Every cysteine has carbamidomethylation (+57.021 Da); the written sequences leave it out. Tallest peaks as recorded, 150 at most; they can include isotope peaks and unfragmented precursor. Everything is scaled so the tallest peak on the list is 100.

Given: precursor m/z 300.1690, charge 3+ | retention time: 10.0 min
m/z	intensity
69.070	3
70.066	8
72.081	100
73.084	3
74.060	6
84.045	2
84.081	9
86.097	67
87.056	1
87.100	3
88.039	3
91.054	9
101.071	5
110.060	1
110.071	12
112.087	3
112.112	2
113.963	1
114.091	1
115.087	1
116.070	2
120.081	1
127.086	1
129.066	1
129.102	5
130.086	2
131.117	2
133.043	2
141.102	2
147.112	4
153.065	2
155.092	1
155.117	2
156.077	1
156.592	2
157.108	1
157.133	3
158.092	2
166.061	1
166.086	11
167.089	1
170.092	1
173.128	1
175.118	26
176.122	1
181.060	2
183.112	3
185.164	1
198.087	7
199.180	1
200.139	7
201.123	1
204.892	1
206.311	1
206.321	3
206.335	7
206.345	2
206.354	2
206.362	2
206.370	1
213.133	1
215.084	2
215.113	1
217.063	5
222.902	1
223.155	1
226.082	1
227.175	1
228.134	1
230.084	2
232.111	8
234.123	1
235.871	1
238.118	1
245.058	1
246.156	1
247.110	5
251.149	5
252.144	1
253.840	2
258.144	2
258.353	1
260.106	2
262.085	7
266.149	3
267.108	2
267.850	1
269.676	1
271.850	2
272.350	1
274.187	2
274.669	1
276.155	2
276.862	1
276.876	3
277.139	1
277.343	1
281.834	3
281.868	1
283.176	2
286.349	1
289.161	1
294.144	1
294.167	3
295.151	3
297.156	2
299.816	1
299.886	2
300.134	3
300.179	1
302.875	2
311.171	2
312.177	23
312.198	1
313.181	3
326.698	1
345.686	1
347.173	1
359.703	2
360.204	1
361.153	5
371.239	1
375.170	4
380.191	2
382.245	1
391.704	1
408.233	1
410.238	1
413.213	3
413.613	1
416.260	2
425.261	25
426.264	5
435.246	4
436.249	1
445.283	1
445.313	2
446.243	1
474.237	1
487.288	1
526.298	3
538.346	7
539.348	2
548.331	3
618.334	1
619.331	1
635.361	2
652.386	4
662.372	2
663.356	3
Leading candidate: VM(ox)NILHR
Probability: 0.99
Theoretical neutral mass: 897.4855 Da
Matched intensity: 59%
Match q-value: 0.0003
Taxon: Mus musculus
Observed mass: 897.485 Da
Stretches of unproven order: V1-M2
Interpreted peaks:
* 72.081 = imm. V
* 73.084 = imm. V isotope
* 86.097 = imm. L/I
* 87.056 = imm. N
* 87.100 = imm. L/I isotope
* 110.071 = imm. H
* 112.087 = imm. R-NH3
* 156.592 = y2++
* 157.108 = y1-H2O+
* 158.092 = y1-NH3+
* 175.118 = y1+
* 176.122 = y1+ isotope
* 183.112 = b2-CH4SO+
* 199.180 = internal IL-CO
* 200.139 = internal NI-CO
* 213.133 = y3++
* 223.155 = internal LH-CO
* 227.175 = internal IL
* 228.134 = internal NI
* 247.110 = b2+
* 251.149 = internal LH
* 262.085 = internal M(ox)N
* 269.676 = y4++
* 294.167 = prec-H2O+++
* 295.151 = y2-NH3+
* 297.156 = b3-CH4SO+
* 312.177 = y2+
* 313.181 = y2+ isotope
* 326.698 = y5++
* 361.153 = b3+
* 375.170 = internal M(ox)NI
* 391.704 = y6-NH3++
* 408.233 = y3-NH3+
* 410.238 = b4-CH4SO+
* 425.261 = y3+
* 426.264 = y3+ isotope
* 446.243 = a4+
* 474.237 = b4+
* 538.346 = y4+
* 539.348 = y4+ isotope
* 635.361 = y5-NH3+
* 652.386 = y5+

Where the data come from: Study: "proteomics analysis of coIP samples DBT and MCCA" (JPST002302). The sample is from Mus musculus. The sample: genotype: wild type; treatment: IgG control pull-down. The digesting enzyme was trypsin. The fragmentation method was HCD, and the measurements were made on Q Exactive.